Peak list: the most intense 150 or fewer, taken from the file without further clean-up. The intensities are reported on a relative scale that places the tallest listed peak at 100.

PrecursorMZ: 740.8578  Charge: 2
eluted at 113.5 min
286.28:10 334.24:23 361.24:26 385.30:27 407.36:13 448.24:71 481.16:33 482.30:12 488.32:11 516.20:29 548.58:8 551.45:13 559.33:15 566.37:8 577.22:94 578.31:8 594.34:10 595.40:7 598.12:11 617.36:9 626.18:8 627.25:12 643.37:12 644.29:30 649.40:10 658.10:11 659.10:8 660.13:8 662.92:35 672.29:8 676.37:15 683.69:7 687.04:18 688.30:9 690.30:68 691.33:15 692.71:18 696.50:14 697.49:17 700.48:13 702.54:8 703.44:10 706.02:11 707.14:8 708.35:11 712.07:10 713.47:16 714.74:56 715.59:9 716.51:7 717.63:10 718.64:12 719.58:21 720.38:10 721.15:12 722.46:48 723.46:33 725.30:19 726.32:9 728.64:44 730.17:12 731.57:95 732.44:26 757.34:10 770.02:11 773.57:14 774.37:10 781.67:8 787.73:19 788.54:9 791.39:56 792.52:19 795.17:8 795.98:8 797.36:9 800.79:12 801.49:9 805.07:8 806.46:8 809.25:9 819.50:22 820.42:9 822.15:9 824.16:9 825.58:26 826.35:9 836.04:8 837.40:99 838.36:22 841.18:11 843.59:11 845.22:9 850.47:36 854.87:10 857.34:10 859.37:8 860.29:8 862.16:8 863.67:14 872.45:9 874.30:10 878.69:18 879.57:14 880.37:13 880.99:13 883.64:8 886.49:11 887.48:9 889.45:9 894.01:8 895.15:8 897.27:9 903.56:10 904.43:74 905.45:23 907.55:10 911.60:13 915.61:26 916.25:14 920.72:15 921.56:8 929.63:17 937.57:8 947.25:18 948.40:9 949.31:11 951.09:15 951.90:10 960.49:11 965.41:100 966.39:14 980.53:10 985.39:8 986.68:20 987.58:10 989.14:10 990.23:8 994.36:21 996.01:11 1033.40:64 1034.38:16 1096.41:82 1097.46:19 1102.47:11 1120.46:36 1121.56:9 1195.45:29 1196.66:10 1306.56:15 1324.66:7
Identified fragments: y(3) (361.24); y(4) (448.24); b(5) (516.20); y(5) (577.22); y(5) iso1 (578.31); b(6)-H2O (626.18); b(6)-NH3 (627.25); b(6) (644.29); y(11)(2+) (662.92); y(6)-H2O (672.29); y(6) (690.30); y(6) iso1 (691.33); prec-H2O(2+) (731.57); b(7) (791.39); b(7) iso1 (792.52); y(7) (837.40); y(7) iso1 (838.36); b(8) (904.43); b(8) iso1 (905.45); y(8) (965.41); y(8) iso1 (966.39); b(9) (1033.40); b(9) iso1 (1034.38); y(9) (1096.41); y(9) iso1 (1097.46); b(10)-H2O (1102.47); b(10) (1120.46); b(10) iso1 (1121.56); y(10) (1195.45); b(12) (1306.56); y(11) (1324.66)
Plausible peptides: {"GVEVMQFIESGER": "99%"}
Chemical formula: C63H101N17O22S; Calculated monoisotopic mass: 1479.7028 Da; Precursor mass error: -1.2 ppm; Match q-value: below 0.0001; Measured neutral mass: 1479.701 Da; Order not fixed by the main ion series: G1-V2, G11-E12

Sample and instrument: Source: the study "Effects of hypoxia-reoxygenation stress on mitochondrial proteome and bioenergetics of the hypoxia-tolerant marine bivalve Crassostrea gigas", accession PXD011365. Material from Magallana gigas was analysed. Conditions of this sample: material: gill mitochondria; extract: phosphoprotein-enriched mitochondrial proteins. The enzyme used for digestion was trypsin. Dissociation method: CID. Fragment masses are of low resolution, good to about 0.5 m/z.